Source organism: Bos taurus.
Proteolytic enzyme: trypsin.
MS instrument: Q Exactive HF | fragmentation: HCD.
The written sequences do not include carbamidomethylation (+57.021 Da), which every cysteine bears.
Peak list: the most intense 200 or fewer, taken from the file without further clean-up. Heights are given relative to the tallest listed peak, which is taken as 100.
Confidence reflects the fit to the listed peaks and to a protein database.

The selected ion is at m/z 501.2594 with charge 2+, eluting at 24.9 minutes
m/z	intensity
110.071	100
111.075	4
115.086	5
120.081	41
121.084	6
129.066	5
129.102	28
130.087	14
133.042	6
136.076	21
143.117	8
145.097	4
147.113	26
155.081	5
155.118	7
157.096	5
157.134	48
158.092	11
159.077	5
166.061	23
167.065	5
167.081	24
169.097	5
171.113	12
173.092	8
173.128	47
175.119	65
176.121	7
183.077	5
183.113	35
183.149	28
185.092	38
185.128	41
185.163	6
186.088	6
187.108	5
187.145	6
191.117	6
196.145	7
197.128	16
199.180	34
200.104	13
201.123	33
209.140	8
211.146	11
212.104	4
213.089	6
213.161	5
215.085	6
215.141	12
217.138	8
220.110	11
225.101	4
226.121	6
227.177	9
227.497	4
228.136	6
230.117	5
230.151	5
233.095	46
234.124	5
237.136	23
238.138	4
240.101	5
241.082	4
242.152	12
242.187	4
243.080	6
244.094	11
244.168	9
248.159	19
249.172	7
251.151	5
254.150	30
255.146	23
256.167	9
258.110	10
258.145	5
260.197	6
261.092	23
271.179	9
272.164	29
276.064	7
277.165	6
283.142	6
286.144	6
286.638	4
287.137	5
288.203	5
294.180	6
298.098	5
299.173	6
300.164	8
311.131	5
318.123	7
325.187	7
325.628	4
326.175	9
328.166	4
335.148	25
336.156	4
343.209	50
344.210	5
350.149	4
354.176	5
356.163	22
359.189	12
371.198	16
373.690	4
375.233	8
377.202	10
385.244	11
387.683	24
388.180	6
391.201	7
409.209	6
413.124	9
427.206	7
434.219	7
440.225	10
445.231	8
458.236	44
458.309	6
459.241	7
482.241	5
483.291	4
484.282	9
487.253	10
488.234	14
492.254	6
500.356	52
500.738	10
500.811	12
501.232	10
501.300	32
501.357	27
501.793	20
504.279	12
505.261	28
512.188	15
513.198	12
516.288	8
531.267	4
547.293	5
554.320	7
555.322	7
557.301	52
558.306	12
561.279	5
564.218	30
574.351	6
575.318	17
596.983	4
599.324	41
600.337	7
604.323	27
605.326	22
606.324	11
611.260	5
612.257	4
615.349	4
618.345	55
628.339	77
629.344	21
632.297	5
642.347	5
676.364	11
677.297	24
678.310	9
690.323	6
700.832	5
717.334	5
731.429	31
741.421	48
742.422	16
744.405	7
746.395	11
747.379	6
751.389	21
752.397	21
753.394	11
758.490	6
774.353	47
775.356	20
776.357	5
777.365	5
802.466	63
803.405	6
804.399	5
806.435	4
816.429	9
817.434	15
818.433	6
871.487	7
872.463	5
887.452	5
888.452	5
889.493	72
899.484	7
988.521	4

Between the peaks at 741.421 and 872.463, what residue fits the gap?
That is a gap of 131.042, so it matches methionine (M) (residue mass 131.040).

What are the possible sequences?
EMLAVDAPR (99%)

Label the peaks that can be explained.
[(158.09, "y1-NH3"), (175.12, "y1"), (176.12, "y1 iso1"), (233.10, "a2"), (243.08, "b2-H2O"), (255.15, "y2-NH3"), (261.09, "b2"), (343.21, "y3"), (344.21, "y3 iso1"), (356.16, "b3-H2O"), (427.21, "b4-H2O"), (440.23, "y4-H2O"), (458.24, "y4"), (459.24, "y4 iso1"), (492.25, "parent-H2O++"), (557.30, "y5"), (558.31, "y5 iso1"), (628.34, "y6"), (629.34, "y6 iso1"), (741.42, "y7"), (742.42, "y7 iso1"), (872.46, "y8")]
Likely co-fragmented peptide: LSALLQETK [z=2] - y1 147.11, b2 201.12, y2 248.16, y3 377.20, b4 385.24, y4 505.26, y5 618.35, y6 731.43, y7 802.47, y8 889.49